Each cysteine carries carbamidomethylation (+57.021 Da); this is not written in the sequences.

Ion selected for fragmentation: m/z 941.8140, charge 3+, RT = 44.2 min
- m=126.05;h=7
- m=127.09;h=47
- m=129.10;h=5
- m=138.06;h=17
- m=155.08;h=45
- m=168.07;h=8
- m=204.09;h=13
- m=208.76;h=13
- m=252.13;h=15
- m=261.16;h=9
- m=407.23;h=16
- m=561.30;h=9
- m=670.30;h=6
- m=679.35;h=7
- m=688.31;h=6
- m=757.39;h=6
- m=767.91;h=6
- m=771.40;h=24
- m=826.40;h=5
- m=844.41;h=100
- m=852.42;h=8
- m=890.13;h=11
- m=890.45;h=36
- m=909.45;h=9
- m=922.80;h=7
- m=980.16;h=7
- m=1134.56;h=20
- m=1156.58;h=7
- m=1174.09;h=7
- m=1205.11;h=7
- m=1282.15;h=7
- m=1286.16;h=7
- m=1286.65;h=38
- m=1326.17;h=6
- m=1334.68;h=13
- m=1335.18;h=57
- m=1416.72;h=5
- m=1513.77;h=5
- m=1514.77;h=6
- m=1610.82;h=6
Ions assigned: 127.09 = a(2); 129.10 = y(1)-H2O; 155.08 = b(2); 252.13 = b(3); 261.16 = y(2); 688.31 = b(8)-H2O; 757.39 = y(15)²⁺; 852.42 = y(8); 890.45 = y(27)³⁺; 909.45 = y(9); 922.80 = y(28)³⁺; 1134.56 = y(11); 1174.09 = y(24)²⁺; 1282.15 = b(27)²⁺; 1286.65 = y(26)²⁺; 1326.17 = y(27)-H2O²⁺; 1335.18 = y(27)²⁺; 1416.72 = y(14); 1513.77 = y(15); 1514.77 = y(15) M+1; 1610.82 = y(16)
Interpretation: GPPPQGGN(+0.98)KPQGPPPPGKPQGPPPQGDNK 0.45; else GPPPQGGNKPQ(+0.98)GPPPPGKPQGPPPQGDNK 0.35; else GPPPQ(+0.98)GGNKPQGPPPPGKPQGPPPQGDNK 0.05
The peaks do not settle the modification site.
Observed mass: 2822.420 Da

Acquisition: Sample source (organism): Homo sapiens. The method of fragmentation was HCD.